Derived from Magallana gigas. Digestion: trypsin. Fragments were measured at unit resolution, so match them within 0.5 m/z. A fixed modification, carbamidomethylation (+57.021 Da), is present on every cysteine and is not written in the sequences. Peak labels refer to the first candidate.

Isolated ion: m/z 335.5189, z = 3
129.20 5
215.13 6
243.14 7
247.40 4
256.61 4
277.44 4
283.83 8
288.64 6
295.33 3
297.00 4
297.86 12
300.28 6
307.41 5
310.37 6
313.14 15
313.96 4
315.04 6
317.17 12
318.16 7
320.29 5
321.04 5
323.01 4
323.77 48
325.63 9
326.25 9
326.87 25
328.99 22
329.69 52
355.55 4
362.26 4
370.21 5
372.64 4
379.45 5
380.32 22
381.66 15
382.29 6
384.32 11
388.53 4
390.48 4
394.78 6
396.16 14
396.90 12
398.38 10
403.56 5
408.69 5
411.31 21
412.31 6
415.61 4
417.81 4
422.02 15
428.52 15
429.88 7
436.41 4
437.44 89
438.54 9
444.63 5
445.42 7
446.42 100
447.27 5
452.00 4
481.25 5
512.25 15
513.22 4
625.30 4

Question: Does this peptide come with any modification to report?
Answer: None.

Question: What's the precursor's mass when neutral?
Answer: With 1.00728 as the proton mass, (m/z − 1.00728) × 3 = 1003.535 Da.

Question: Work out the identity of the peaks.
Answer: 310.37 (y2 +YK), 411.31 (y3 +T), 512.25 (y4 +T), 313.14 (y5(2+) +I), 381.66 (y6(2+) +H), 446.42 (y7(2+) +E), 243.14 (b2 +LE), 380.32 (b3 +H), 297.86 (b5(2+) +IT), 437.44 (y7-H2O(2+)), 329.69 (parent-H2O(3+)), 412.31 (y3 13C), 513.22 (y4 13C)

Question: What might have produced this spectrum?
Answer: LEHITTYK
Match probability: 99%

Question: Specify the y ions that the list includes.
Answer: y2, y3, y4, y5, y6 and y7.